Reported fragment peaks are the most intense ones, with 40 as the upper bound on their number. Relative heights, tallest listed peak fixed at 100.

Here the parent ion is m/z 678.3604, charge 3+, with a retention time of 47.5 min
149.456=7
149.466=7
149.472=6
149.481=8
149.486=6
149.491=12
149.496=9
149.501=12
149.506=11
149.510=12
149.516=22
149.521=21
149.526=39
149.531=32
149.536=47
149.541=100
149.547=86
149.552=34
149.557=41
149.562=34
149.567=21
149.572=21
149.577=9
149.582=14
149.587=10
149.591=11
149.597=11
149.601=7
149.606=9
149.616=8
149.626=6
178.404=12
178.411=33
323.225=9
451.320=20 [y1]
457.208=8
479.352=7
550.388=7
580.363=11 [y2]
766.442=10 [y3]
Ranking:
- (tmtpro)-AM(ox)QDM(ox)QLLWEK(tmtpro) | high, 90%
Modifications: a TMTpro tag on the N-terminus, oxidation on M2, oxidation on M5 and a TMTpro tag on K11
Chemical formula: C77[13C]14H147N17[15N]4O26S2
Theoretical neutral mass: 2032.0619 Da
Backbone bonds with an ion: 3 of 10
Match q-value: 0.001
Source protein: SURP and G-patch domain-containing protein 1 (SUGP1, Q8IWZ8)
Organism: Homo sapiens
Order taken from the database: A1-L8

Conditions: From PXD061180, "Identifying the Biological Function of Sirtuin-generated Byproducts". The sample derives from Homo sapiens. Recorded for this sample: strain: HCT116; material: cell lysate; extract: soluble fraction after 48-58 °C heat gradient; multiplexed treatments: water control, O-acetyl-ADP-ribose, ADP-ribose, nicotinamide, NAD, AMP (1 mM each). The proteins were cleaved with trypsin. The instrument in this experiment was Orbitrap Fusion Lumos; ions were fragmented by HCD.